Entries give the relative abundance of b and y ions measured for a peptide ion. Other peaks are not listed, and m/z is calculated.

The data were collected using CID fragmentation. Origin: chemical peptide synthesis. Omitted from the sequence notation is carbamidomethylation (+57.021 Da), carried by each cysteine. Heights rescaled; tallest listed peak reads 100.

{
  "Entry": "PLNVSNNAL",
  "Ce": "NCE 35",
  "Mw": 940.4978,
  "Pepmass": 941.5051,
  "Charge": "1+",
  "ions": {"325.187": [13, "b3+"], "424.255": [21, "b4+"], "511.287": [8, "b5+"], "518.257": [4, "y5+"], "617.325": [6, "y6+"], "625.330": [12, "b6+"], "731.368": [10, "y7+"], "739.373": [20, "b7+"], "810.410": [100, "b8+"], "844.452": [2, "y8+"]}
}

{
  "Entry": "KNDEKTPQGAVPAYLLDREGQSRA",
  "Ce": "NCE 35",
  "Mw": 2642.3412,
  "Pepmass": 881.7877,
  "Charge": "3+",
  "ions": {"358.172": [2, "b3+"], "358.682": [2, "b6++"], "402.210": [7, "y7++"], "487.215": [2, "b4+"], "518.268": [2, "y5+"], "615.310": [6, "b5+"], "654.339": [3, "y11++"], "716.357": [3, "b6+"], "738.384": [5, "y13++"], "787.918": [2, "y14++"], "803.412": [5, "y7+"], "823.436": [2, "y15++"], "851.947": [5, "y16++"], "863.462": [2, "b16++"], "915.977": [2, "y17++"], "964.503": [100, "y18++"], "1015.027": [38, "y19++"], "1063.547": [2, "b19++"], "1069.527": [1, "b10+"], "1079.074": [15, "y20++"], "1143.595": [14, "y21++"], "1144.607": [2, "y10+"], "1168.596": [2, "b11+"], "1201.109": [8, "y22++"], "1258.130": [2, "y23++"], "1840.944": [2, "b17+"]}
}

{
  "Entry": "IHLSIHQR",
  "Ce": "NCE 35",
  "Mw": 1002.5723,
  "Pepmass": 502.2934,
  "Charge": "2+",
  "ions": {"175.119": [4, "y1+"], "226.137": [2, "b4++"], "251.150": [52, "b2+"], "277.164": [1, "y4++"], "282.679": [2, "b5++"], "303.178": [8, "y2+"], "364.234": [33, "b3+"], "377.222": [4, "y6++"], "415.238": [1, "b7++"], "440.236": [14, "y3+"], "445.751": [57, "y7++"], "451.266": [6, "b4+"], "553.320": [7, "y4+"], "564.350": [6, "b5+"], "640.353": [47, "y5+"], "701.409": [5, "b6+"], "753.437": [100, "y6+"], "829.468": [5, "b7+"]}
}

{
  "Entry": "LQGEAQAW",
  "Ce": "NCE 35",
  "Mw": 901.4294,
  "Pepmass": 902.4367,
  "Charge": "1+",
  "ions": {"404.193": [5, "y3+"], "428.214": [4, "b4+"], "475.230": [8, "y4+"], "499.251": [14, "b5+"], "604.273": [2, "y5+"], "627.310": [31, "b6+"], "661.294": [23, "y6+"], "698.347": [100, "b7+"], "789.353": [2, "y7+"]}
}

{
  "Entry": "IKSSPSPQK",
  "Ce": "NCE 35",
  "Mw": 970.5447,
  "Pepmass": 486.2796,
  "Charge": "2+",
  "ions": {"147.113": [3, "y1+"], "230.132": [2, "y4++"], "242.186": [24, "b2+"], "275.171": [1, "y2+"], "322.174": [2, "y6++"], "329.218": [4, "b3+"], "372.224": [5, "y3+"], "416.250": [4, "b4+"], "429.738": [25, "y8++"], "459.256": [9, "y4+"], "513.303": [3, "b5+"], "556.309": [18, "y5+"], "600.335": [9, "b6+"], "643.341": [15, "y6+"], "730.373": [100, "y7+"], "825.446": [6, "b8+"]}
}

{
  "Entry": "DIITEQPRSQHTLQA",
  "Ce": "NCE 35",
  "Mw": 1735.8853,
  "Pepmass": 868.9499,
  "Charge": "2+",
  "ions": {"331.198": [2, "y3+"], "342.202": [3, "b3+"], "432.245": [2, "y4+"], "443.250": [3, "b4+"], "569.304": [7, "y5+"], "572.293": [4, "b5+"], "583.307": [3, "y10++"], "647.829": [2, "y11++"], "653.331": [14, "b11++"], "697.363": [1, "y6+"], "698.352": [14, "y12++"], "700.351": [4, "b6+"], "703.855": [34, "b12++"], "754.894": [15, "y13++"], "760.397": [28, "b13++"], "784.395": [3, "y7+"], "797.404": [2, "b7+"], "811.436": [15, "y14++"], "824.426": [100, "b14++"], "940.496": [2, "y8+"], "953.505": [5, "b8+"], "1037.549": [46, "y9+"], "1040.537": [4, "b9+"], "1165.607": [17, "y10+"], "1168.596": [17, "b10+"], "1294.650": [6, "y11+"], "1305.655": [14, "b11+"], "1395.698": [9, "y12+"], "1406.702": [5, "b12+"], "1519.786": [5, "b13+"]}
}

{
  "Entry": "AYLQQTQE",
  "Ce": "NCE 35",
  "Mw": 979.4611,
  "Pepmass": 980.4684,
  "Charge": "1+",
  "ions": {"348.192": [5, "b3+"], "377.167": [3, "y3+"], "476.250": [15, "b4+"], "505.225": [21, "y4+"], "604.309": [53, "b5+"], "633.284": [25, "y5+"], "705.357": [66, "b6+"], "746.368": [26, "y6+"], "833.415": [100, "b7+"], "909.431": [2, "y7+"]}
}

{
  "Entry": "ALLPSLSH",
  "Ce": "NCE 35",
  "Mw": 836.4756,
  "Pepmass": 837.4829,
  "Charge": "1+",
  "ions": {"243.109": [4, "y2+"], "298.213": [3, "b3+"], "356.193": [7, "y3+"], "395.265": [2, "b4+"], "443.225": [3, "y4+"], "482.297": [13, "b5+"], "540.278": [100, "y5+"], "595.381": [18, "b6+"], "653.362": [21, "y6+"], "682.413": [20, "b7+"]}
}

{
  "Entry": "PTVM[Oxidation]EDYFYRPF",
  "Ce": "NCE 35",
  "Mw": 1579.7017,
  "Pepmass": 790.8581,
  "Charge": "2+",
  "ions": {"263.139": [22, "y2+"], "298.176": [7, "b3+"], "419.240": [39, "y3+"], "445.212": [13, "b4+"], "446.721": [4, "y6++"], "504.235": [7, "y7++"], "574.254": [17, "b5+"], "582.303": [63, "y4+"], "642.274": [20, "y9++"], "659.792": [100, "b10++"], "689.281": [52, "b6+"], "691.808": [28, "y10++"], "708.319": [22, "b11++"], "729.372": [59, "y5+"], "742.332": [39, "y11++"], "852.344": [13, "b7+"], "892.435": [63, "y6+"], "999.413": [15, "b8+"], "1007.462": [37, "y7+"], "1136.505": [46, "y8+"], "1162.476": [15, "b9+"], "1283.540": [39, "y9+"], "1318.577": [54, "b10+"], "1382.609": [20, "y10+"]}
}

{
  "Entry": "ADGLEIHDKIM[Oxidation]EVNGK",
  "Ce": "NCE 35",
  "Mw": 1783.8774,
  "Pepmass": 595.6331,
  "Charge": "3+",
  "ions": {"187.071": [6, "b2+"], "244.093": [9, "b3+"], "318.177": [3, "y3+"], "347.165": [2, "y6++"], "357.177": [11, "b4+"], "368.685": [3, "b7++"], "403.707": [11, "y7++"], "417.246": [8, "y4+"], "426.198": [3, "b8++"], "467.755": [28, "y8++"], "486.219": [8, "b5+"], "490.246": [5, "b9++"], "525.268": [28, "y9++"], "546.288": [14, "y5+"], "546.788": [11, "b10++"], "593.798": [2, "y10++"], "620.306": [5, "b11++"], "650.340": [66, "y11++"], "684.827": [8, "b12++"], "693.324": [19, "y6+"], "714.861": [100, "y12++"], "734.361": [5, "b13++"], "736.362": [12, "b7+"], "771.403": [11, "y13++"], "791.383": [11, "b14++"], "799.914": [91, "y14++"], "806.408": [9, "y7+"], "819.893": [8, "b15++"], "851.389": [3, "b8+"], "857.427": [16, "y15++"], "934.503": [5, "y8+"], "979.484": [6, "b9+"], "1049.530": [3, "y9+"]}
}